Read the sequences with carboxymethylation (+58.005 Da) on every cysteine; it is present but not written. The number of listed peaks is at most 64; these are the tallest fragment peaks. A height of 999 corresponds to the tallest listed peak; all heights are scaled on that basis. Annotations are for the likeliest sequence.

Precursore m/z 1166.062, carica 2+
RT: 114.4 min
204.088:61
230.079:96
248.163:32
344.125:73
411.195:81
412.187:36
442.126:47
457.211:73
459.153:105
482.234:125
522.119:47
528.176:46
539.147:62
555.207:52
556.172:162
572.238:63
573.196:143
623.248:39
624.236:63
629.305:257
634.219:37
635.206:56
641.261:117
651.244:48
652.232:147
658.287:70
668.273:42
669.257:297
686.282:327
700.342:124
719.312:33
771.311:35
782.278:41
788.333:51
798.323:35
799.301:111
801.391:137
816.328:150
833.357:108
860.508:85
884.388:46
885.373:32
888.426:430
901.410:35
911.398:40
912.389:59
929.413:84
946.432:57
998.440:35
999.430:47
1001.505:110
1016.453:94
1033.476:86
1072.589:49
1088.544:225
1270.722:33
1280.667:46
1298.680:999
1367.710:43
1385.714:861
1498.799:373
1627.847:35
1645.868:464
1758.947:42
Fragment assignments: 248.163 is y2 +TK; 411.195 is y3 +M[Dioxidation]; 482.234 is y4 +A; 629.305 is y5 +F; 700.342 is y6 +A; 801.391 is y7 +T; 888.426 is y8 +S; 1001.505 is y9 +I; 1088.544 is y10 +S; 1298.680 is y12 +PL; 1385.714 is y13 +S; 1498.799 is y14 +L; 1645.868 is y15 +F; 1758.947 is y16 +I; 230.079 is b2 +ND; 344.125 is b3 +N; 459.153 is b4 +D; 573.196 is b5 +N; 686.282 is b6 +I; 833.357 is b7 +F; 946.432 is b8 +L; 1033.476 is b9 +S; 1280.667 is y12-H2O; 1367.710 is y13-H2O; 1627.847 is y15-H2O; 442.126 is b4-NH3; 556.172 is b5-NH3; 668.273 is b6-H2O; 669.257 is b6-NH3; 816.328 is b7-NH3; 929.413 is b8-NH3; 1016.453 is b9-NH3; 658.287 is a6; 457.211 is internal NDNI
Peptide matches: {"NDNDNIFLSPLSISTAFAM[Dioxidation]TK": 0.90}
Modifications: dioxidation on M19
Calculated monoisotopic mass: 2330.1100 Da
Matched intensity: 80%
Cleavages seen: 17 of 20
Observed mass: 2330.109 Da
Order taken from the database: N1-D2, P10-L11, T20-K21

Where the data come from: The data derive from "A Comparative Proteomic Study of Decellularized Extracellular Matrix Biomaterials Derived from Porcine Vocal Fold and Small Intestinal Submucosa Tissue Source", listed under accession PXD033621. Sample organism: Sus scrofa. Sample conditions: material: small intestinal submucosa; treatment: decellularized (commercial). The digestion used trypsin. The mass spectrometer used for acquisition was Orbitrap Fusion.